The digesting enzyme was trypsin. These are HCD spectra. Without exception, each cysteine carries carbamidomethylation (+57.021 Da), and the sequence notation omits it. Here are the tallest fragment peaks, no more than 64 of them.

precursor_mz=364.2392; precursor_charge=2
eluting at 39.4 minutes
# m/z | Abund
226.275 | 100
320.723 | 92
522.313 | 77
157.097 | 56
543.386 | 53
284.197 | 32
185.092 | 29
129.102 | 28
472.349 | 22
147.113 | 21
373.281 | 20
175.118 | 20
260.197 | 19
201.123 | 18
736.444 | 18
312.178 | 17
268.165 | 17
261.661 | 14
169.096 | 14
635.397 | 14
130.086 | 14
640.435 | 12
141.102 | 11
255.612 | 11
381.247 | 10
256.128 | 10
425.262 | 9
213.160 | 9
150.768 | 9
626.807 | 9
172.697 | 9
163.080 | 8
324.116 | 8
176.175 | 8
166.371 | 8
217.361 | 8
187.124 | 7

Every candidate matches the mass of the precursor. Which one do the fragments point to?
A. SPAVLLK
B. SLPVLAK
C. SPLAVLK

It is A, SPAVLLK. Matching b and y ions: 9 for A, 4 for B and 6 for C.

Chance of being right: 99%
Peak identities:
129.102,y1-H2O
130.086,y1-NH3
141.102,int(PA-CO)
147.113,y1
157.097,a2
169.096,int(PA)
185.092,b2
213.160,int(VL)
256.128,b3
260.197,y2
268.165,int(PAV)
284.197,int(AVL)
320.723,y6(2+)
373.281,y3
381.247,int(PAVL)
472.349,y4
543.386,y5
640.435,y6